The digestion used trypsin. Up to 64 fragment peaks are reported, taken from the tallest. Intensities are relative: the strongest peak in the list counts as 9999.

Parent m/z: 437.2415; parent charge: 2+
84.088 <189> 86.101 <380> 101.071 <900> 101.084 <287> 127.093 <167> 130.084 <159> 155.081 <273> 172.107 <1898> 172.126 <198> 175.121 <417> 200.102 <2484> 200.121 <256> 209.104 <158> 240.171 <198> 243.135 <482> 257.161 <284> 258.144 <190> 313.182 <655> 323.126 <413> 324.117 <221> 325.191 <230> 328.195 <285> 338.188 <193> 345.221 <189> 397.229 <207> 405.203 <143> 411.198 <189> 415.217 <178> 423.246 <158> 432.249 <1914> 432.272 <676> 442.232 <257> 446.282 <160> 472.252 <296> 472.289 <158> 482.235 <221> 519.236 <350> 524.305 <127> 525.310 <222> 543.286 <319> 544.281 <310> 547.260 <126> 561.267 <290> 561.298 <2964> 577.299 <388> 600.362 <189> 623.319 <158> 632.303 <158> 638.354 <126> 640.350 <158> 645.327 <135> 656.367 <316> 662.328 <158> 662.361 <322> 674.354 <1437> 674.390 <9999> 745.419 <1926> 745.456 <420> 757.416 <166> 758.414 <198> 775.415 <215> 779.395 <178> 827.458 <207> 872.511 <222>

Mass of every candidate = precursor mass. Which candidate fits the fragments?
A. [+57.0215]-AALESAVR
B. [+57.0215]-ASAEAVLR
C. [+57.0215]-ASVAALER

Option A: [+57.0215]-AALESAVR.

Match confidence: 85%
Explained peaks:
| m/z | ion |
|---|---|
| 175.12 | y1 |
| 345.22 | y3 |
| 432.25 | y4 |
| 561.30 | y5 |
| 674.39 | y6 |
| 745.42 | y7 |
| 200.10 | b2 |
| 313.18 | b3 |
| 442.23 | b4 |
| 257.16 | y2-NH3 |
| 328.20 | y3-NH3 |
| 543.29 | y5-H2O |
| 544.28 | y5-NH3 |
| 656.37 | y6-H2O |
| 101.07 | a1 |
| 172.11 | a2 |
| 243.14 | internal LE |
| 258.14 | internal SAV |